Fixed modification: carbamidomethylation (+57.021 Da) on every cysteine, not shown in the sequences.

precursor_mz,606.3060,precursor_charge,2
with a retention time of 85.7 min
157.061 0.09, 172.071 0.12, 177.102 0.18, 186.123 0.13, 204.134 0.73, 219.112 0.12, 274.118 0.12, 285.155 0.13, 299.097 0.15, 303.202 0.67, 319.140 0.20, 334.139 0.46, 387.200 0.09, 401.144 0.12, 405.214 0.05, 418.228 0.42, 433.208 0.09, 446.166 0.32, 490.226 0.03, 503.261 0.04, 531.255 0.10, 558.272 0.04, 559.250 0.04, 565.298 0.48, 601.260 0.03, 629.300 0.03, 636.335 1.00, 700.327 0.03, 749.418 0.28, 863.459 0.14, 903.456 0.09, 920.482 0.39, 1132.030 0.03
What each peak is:
y2: 204.134
y3: 303.202
y4: 418.228
y5: 565.298
y6: 636.335
y7: 749.418
y8: 863.459
y9: 920.482
y2-H2O: 186.123
y9-NH3: 903.456
b3-H2O: 274.118
b5-NH3: 446.166
b6-H2O: 558.272
b6-NH3: 559.250
b7-H2O: 629.300
internal GN: 172.071
internal AF: 219.112
internal GNI: 285.155
internal FGN: 319.140
internal AFD: 334.139
internal AFDV: 433.208
Possible identities:
1. SGFGNIAFDVGK - 0.99
Modifications: none
Elemental formula: C55H82N14O17
Mass error: -0.7 ppm
Intensity explained: 86%
Measured neutral mass: 1210.597 Da
Order taken from the database: S1-F3, G11-K12

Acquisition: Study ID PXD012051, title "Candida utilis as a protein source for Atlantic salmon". The sample originates from Salmo salar. Plasma diluted to 40 µg protein, in-solution trypsin digestion, ZipTip C18 cleanup; nanoLC on 50 cm Acclaim PepMap C18 coupled to Q Exactive, DDA top-10 HCD, label-free MS1 quantification with MaxQuant. Recorded for this sample: material: blood plasma. Proteolytic enzyme: trypsin. The experiment used Q Exactive as its mass spectrometer.